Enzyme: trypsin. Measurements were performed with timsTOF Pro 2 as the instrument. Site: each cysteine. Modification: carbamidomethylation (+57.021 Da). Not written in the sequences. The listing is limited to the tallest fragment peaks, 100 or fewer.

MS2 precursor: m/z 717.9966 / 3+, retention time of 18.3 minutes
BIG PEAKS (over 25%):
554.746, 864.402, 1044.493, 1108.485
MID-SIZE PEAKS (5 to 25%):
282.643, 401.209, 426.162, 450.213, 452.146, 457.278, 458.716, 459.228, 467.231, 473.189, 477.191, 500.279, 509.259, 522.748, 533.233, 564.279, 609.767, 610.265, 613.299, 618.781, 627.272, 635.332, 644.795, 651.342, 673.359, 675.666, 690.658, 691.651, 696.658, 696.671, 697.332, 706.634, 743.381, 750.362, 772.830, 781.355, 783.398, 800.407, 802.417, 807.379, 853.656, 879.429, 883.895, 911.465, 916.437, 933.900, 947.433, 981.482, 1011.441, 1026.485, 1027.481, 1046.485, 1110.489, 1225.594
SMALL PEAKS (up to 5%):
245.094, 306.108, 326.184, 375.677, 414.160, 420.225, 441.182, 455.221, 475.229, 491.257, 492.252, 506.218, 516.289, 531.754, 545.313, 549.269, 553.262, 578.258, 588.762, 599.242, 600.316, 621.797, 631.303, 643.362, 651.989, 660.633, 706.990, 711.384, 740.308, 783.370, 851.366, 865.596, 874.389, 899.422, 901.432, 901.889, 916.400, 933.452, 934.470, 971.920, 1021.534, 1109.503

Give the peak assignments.
564.279 y4
282.643 y4²⁺
750.362 y5
375.677 y5²⁺
807.379 y6
864.402 y7
1011.441 y8
506.218 y8²⁺
1108.485 y9
554.746 y9²⁺
618.781 y10²⁺
740.308 y12²⁺
457.278 b4
673.359 b6
401.209 b7²⁺
916.437 b8
458.716 b8²⁺
1044.493 b9
522.748 b9²⁺
644.795 b11²⁺
500.279 y4-CH4SO
743.381 y6-CH4SO
800.407 y7-CH4SO
947.433 y8-CH4SO
609.767 y10-H2O²⁺
610.265 y10-NH3²⁺
783.398 b7-H2O
899.422 b8-NH3
450.213 b8-NH3²⁺
1026.485 b9-H2O
1027.481 b9-NH3
245.094 PM(ox) internal

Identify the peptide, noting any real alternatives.
LKNTSEQDQPM(ox)GGWEM(ox)IR, probability 0.99